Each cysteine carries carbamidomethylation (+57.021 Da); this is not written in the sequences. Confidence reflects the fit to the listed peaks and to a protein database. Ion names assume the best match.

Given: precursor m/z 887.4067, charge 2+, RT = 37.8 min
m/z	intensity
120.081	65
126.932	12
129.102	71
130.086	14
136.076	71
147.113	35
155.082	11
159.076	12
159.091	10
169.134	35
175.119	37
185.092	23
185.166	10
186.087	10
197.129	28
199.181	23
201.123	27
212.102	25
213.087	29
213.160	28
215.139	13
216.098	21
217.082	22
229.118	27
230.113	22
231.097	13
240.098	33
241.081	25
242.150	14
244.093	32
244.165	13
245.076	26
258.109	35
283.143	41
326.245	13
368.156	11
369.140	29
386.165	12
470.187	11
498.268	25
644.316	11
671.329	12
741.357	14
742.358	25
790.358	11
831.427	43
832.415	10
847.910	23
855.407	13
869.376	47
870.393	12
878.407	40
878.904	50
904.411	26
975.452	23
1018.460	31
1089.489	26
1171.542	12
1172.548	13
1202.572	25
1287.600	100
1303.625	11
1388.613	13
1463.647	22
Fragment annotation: 147.11 = y(1)+ +K, 498.27 = y(4)+ +FGF, 741.36 = y(7)+ +AGD, 904.41 = y(8)+ +Y, 975.45 = y(9)+ +A, 1287.60 = y(13)+, 644.32 = y(13)++, 258.11 = b(2)+ +QE, 386.17 = b(3)+ +Q, 870.39 = b(9)+, 129.10 = y(1)-H2O+, 130.09 = y(1)-NH3+, 1172.55 = y(12)-H2O+, 240.10 = b(2)-H2O+, 241.08 = b(2)-NH3+, 368.16 = b(3)-H2O+, 369.14 = b(3)-NH3+, 470.19 = b(4)-NH3+, 230.11 = a(2)+, 878.41 = p-H2O++, 878.90 = p-NH3++, 155.08 = internal PG, 159.08 = internal SA, 216.10 = internal GSA, 244.09 = internal AGD, 120.08 = Imm-F, 136.08 = Imm-Y
Assignment: QEQTPGSAAYAGDFGFK (99%)
Modified residues: none | Mass error: -1.0 ppm | Share of listed intensity explained: 51% | Bond coverage: 8 of 16 | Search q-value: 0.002 | Cleavage: one end was not made by the enzyme | Order taken from the database: Q1-E2, P5-A8, A11-D13, F14-F16

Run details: Cleavage enzyme: trypsin. The fragmentation method was HCD.